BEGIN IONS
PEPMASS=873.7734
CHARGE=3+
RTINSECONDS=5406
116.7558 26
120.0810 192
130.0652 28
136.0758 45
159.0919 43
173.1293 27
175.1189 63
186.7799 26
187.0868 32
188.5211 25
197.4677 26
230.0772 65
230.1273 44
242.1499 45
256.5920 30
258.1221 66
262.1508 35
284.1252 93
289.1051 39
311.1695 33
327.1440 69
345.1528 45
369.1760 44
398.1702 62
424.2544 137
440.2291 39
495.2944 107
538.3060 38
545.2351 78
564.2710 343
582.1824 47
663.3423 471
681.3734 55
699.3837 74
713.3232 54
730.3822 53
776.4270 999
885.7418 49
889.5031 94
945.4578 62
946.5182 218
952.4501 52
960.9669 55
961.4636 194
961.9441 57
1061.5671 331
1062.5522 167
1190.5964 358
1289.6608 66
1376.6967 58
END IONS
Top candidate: AWSLAGLPADNFSVEN[Deamidated]GIIVTNSSR, probability 0.99
Elemental formula: C115H179N31O39
Calculated mass: 2618.2976 Da
Bond coverage: 14 of 24
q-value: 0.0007
Protein's organism: Drosophila melanogaster
Measured neutral mass: 2618.298 Da
Stretches of unproven order: A1-W2, L4-L7, P8-F12, T21-S23
Peak assignments: 175.1189 (y1), 262.1508 (y2), 564.2710 (y5), 663.3423 (y6), 776.4270 (y7), 889.5031 (y8), 946.5182 (y9), 1061.5671 (y10), 1190.5964 (y11), 1289.6608 (y12), 1376.6967 (y13), 960.9669 (y18^2), 258.1221 (b2), 345.1528 (b3), 699.3837 (b7), 952.4501 (y18-NH3^2), 327.1440 (b3-H2O), 440.2291 (b4-H2O), 681.3734 (b7-H2O), 230.1273 (a2), 230.0772 (int. DN), 242.1499 (int. LAG), 284.1252 (int. PAD), 545.2351 (int. PADNF), 120.0810 (F immonium), 159.0919 (W immonium)

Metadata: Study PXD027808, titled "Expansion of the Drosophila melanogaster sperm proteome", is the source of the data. Species sampled: Drosophila melanogaster. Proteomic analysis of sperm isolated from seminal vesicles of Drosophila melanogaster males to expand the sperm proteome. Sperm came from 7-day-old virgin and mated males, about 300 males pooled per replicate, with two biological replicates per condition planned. Sample details: strain: w1118; material: sperm from seminal vesicles; time: 7 days old; medium: cornmeal medium. The proteins had been digested by trypsin. Spectrometer: Q Exactive.